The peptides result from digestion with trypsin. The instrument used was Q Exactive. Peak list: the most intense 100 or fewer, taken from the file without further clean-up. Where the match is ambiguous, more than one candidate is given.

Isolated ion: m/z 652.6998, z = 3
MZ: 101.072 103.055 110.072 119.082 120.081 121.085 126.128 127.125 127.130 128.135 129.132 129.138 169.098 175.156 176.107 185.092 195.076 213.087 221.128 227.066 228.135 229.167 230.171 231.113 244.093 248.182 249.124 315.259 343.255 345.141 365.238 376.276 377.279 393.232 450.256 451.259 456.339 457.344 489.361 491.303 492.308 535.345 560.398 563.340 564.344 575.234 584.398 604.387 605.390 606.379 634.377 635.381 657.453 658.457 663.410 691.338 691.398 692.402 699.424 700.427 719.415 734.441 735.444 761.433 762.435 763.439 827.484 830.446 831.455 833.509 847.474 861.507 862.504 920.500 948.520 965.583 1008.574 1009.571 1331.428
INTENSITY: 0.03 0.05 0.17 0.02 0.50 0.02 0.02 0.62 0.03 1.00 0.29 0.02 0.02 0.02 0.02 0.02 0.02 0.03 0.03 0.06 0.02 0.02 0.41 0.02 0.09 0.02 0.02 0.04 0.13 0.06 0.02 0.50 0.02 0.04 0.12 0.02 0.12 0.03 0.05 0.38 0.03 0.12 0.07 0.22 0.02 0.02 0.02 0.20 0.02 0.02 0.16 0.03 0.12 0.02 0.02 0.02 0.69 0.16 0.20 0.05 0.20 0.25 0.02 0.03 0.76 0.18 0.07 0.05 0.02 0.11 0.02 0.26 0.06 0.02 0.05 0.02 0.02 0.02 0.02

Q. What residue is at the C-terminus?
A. Lysine, i.e. K.

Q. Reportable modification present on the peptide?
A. Yes. Modification list: a TMT 6/10/11-plex tag on the N-terminus and a TMT 6/10/11-plex tag on K14.

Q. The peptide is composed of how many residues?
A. Number of residues: 14.

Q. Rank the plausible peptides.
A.
  [TMT6plex]-YGLAGAVFTQDIDK[TMT6plex] 90%

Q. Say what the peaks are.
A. reporter ion at 128.135, b(6) at 762.435, b(5) at 691.398, reporter ion at 127.125, y(1) at 376.276, immonium F at 120.081, cleaved tag at 230.171, y(2) at 491.303, reporter ion at 129.132, b(7) at 861.507, a(6) at 734.441, b(3) at 563.340, y(4) at 719.415, y(3) at 604.387, b(6) iso1 at 763.439, b(5) iso1 at 692.402, b(4) at 634.377, a(3) at 535.345, b(2) at 450.256, a(7) at 833.509, int(QD) at 244.093, b(7) iso1 at 862.504, int(TQD) at 345.141, y(5)-NH3 at 830.446, y(6) at 948.520, b(1) at 393.232, y(2) iso1 at 492.308, int(FT-CO) at 221.128, immonium Q at 101.072, reporter ion at 127.130, b(4) iso1 at 635.381, b(3) iso1 at 564.344, reporter ion at 129.138, b(8) at 1008.574, y(3) iso1 at 605.390, a(4) at 606.379, reporter ion at 126.128, a(6) iso1 at 735.444, y(5) at 847.474, y(1) iso1 at 377.279, a(1) at 365.238, int(FT) at 249.124, b(8) iso1 at 1009.571, int(GAV) at 228.135, y(5)-NH3 iso1 at 831.455, b(2) iso1 at 451.259, int(FT-H2O) at 231.113, immonium F iso1 at 121.085

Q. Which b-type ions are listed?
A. b1, b2, b3, b4, b5, b6, b7 and b8.

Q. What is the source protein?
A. aldehyde dehydrogenase (NAD(+)) (aldh2.2, Q6TH48), residues 441 to 454.